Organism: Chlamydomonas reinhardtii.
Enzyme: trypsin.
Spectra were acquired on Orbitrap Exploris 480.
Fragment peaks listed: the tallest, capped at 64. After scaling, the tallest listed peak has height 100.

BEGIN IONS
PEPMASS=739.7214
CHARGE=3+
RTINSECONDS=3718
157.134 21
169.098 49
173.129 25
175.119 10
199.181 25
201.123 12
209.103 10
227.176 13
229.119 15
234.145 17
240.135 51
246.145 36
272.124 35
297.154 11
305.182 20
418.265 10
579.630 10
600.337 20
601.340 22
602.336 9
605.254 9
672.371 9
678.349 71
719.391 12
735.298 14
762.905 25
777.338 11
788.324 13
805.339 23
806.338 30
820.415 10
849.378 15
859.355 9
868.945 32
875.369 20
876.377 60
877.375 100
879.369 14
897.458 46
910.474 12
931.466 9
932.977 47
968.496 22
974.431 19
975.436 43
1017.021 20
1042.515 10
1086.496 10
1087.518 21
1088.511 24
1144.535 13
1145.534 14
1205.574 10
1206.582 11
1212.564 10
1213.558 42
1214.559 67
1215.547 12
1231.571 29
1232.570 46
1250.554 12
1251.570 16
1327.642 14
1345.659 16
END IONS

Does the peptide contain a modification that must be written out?
Yes, the peptide carries deamidation on N16.

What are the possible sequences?
ALPAAGPDGVRPPSPN(+0.98)DSVIASK
Confidence: high, 95%

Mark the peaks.
- 234.145: y2+
- 305.182: y3+
- 418.265: y4+
- 719.391: y7+
- 931.466: y9+
- 762.905: y15++
- 820.415: y16++
- 868.945: y17++
- 897.458: y18++
- 932.977: y19++
- 968.496: y20++
- 1017.021: y21++
- 678.349: y21+++
- 600.337: b13++
- 201.123: y4-NH3++
- 157.134: a2+
- 240.135: internal PAA
- 272.124: internal DGV
- 297.154: internal PAAG